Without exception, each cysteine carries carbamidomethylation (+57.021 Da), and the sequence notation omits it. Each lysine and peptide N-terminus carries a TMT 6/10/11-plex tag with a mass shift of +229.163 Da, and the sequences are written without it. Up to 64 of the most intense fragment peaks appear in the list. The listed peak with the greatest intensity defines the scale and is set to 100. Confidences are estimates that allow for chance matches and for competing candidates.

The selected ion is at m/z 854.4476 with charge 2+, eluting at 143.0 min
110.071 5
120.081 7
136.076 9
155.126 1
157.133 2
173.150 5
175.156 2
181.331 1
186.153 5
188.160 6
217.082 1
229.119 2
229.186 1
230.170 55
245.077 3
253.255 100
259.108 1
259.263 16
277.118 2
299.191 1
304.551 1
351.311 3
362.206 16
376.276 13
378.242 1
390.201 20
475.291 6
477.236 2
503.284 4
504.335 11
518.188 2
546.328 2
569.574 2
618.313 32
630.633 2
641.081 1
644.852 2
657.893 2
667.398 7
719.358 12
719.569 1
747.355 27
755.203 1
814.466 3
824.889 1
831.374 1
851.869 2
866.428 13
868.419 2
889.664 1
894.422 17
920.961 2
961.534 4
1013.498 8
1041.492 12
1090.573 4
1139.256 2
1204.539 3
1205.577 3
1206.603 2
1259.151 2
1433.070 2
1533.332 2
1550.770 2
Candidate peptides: {"CIDEFFYQK": 0.99}
Mods: only the fixed ones
Elemental formula: C74[13C]8H120N14[15N]2O21S
Backbone bonds with an ion: 8 of 8
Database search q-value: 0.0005
Source protein: Uncharacterized protein (MGAL_10B079475, A0A8B6GZT6)
Location: 45-53
Protein's organism: Mytilus galloprovincialis
What each peak is:
m/z 230.17: whole tag
m/z 618.31: b3
m/z 747.36: b4
m/z 390.20: b1
m/z 894.42: b5
m/z 362.21: a1
m/z 376.28: y1
m/z 866.43: a5
m/z 719.36: a4
m/z 1041.49: b6
m/z 504.34: y2
m/z 136.08: Y immonium
m/z 1013.50: a6
m/z 120.08: F immonium
m/z 667.40: y3
m/z 475.29: a2
m/z 1090.57: y6
m/z 503.28: b2
m/z 961.53: y5
m/z 245.08: int DE
m/z 814.47: y4
m/z 229.12: int ID
m/z 277.12: int EF
m/z 217.08: int DE-28
m/z 259.11: int EF-18

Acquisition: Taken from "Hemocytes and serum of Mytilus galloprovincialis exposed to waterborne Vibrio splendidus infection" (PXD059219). The sample derives from Mytilus galloprovincialis. Sample conditions: run type: fraction series; material: hemocytes; tmt mix: 5 control and 5 Vibrio splendidus infected pools; fraction: high pH fraction 6. The peptides come from proteins digested with trypsin. Acquisition instrument: LTQ Orbitrap Elite.